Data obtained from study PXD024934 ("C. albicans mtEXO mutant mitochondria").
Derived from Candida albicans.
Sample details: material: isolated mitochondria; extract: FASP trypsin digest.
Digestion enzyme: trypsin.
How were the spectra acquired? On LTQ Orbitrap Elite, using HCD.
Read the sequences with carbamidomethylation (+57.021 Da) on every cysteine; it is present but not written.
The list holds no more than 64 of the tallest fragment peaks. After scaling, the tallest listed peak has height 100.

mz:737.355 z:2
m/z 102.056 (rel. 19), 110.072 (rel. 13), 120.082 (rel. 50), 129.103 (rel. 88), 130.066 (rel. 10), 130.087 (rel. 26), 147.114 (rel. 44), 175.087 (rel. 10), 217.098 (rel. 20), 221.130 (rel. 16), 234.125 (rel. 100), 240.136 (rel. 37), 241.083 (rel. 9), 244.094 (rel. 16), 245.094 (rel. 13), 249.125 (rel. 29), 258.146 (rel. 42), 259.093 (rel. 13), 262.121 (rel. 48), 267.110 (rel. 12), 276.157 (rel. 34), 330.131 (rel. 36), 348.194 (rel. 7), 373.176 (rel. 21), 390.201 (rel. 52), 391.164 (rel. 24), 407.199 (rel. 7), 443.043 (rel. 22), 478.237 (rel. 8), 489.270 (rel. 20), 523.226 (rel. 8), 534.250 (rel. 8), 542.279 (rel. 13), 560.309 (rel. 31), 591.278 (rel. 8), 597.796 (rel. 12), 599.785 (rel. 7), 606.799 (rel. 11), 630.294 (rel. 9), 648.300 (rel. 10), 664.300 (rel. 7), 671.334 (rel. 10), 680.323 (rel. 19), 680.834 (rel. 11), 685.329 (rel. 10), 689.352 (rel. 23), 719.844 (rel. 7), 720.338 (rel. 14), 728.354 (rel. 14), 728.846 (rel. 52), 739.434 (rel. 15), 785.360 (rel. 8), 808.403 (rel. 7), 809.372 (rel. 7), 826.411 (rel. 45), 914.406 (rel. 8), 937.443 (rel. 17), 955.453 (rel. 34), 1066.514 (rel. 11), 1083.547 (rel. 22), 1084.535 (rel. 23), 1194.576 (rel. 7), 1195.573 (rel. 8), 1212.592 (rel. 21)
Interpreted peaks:
E immonium: 102.056
H immonium: 110.072
F immonium: 120.082
y1-H2O: 129.103
y1-NH3: 130.087
y1: 147.114
a2: 234.125
int NE: 244.094
b2-NH3: 245.094
y2-H2O: 258.146
b2: 262.121
int EH: 267.110
y2: 276.157
y3-NH3: 373.176
y3: 390.201
b3: 391.164
b9-NH3²⁺: 534.250
y9²⁺: 542.279
y5: 560.309
y10-H2O²⁺: 597.796
b10²⁺: 599.785
y10²⁺: 606.799
b5-H2O: 630.294
b5: 648.300
b11²⁺: 664.300
y6-H2O: 671.334
y6: 689.352
p-H2O²⁺: 728.354
p-NH3²⁺: 728.846
b6: 785.360
y7-H2O: 808.403
y7: 826.411
b7: 914.406
y8-H2O: 937.443
y8: 955.453
y9: 1083.547
y10-H2O: 1194.576
y10-NH3: 1195.573
y10: 1212.592
Suggested sequence: NFEKEHEGLNEK - 0.99
Modified residues: none
Formula: C63H96N18O23
Calculated monoisotopic mass: 1472.6896 Da
Bonds covered: 9 of 11
Precursor neutral mass: 1472.695 Da